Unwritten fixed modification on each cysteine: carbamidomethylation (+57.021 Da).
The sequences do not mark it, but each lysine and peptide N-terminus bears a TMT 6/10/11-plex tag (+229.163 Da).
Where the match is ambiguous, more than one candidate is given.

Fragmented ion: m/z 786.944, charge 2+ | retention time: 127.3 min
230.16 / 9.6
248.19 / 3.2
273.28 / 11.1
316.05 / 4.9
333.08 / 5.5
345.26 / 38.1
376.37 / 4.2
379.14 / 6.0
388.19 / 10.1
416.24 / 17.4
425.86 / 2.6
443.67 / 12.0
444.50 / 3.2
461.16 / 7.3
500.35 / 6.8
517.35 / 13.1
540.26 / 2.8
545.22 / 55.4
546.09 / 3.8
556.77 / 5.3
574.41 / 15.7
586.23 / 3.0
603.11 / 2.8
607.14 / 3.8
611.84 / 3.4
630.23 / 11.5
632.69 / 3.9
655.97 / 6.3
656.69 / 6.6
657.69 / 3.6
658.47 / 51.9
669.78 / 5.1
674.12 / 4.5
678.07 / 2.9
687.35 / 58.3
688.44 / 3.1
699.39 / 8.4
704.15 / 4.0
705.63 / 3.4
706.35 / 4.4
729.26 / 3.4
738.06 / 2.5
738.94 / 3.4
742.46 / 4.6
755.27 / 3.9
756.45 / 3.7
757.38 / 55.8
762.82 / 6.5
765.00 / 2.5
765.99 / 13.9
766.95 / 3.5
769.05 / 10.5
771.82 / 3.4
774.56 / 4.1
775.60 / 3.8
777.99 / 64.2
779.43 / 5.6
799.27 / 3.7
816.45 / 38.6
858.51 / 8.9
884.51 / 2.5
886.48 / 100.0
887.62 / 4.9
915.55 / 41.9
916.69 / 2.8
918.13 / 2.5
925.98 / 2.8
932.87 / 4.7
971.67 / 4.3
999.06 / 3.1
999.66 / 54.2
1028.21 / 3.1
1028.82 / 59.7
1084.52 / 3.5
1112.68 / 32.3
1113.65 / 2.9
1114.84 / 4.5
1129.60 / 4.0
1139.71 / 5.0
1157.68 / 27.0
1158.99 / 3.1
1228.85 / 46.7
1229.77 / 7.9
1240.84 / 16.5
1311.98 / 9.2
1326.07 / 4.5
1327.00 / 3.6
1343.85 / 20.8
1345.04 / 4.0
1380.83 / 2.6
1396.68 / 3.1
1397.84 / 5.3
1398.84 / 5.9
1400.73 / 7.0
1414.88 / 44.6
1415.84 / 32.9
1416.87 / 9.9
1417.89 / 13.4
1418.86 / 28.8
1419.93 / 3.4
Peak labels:
333.08,y3
461.16,y4
574.41,y5
687.35,y6
816.45,y7
915.55,y8
1028.82,y9
1157.68,y10
1228.85,y11
345.26,b1
416.24,b2
545.22,b3
658.47,b4
757.38,b5
886.48,b6
999.66,b7
1112.68,b8
1240.84,b9
1311.98,b10
1398.84,b11
1139.71,y10-H2O
1380.83,b11-H2O
388.19,a2
517.35,a3
630.23,a4
858.51,a6
777.99,prec-H2O(2+)
546.09,b3 iso1
688.44,y6 iso1
887.62,b6 iso1
916.69,y8 iso1
1113.65,b8 iso1
1229.77,y11 iso1
Match: DAELVQ(deam)LLQASR (very high)
Formula: C65[13C]4H118N17[15N]O23; Theoretical neutral mass: 1571.8722 Da; Explained intensity: 67%; Cleavages seen: 11 of 11; Protein match: NAD(P) transhydrogenase, mitochondrial (PAPYR_8461, B0F474); Organism: Paratrimastix pyriformis; Residues the ladder does not order: none

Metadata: Source species: Paratrimastix pyriformis. enzyme=trypsin. Spectra were recorded on Orbitrap Fusion using CID fragmentation. The fragment scans are low resolution (about ±0.5 m/z).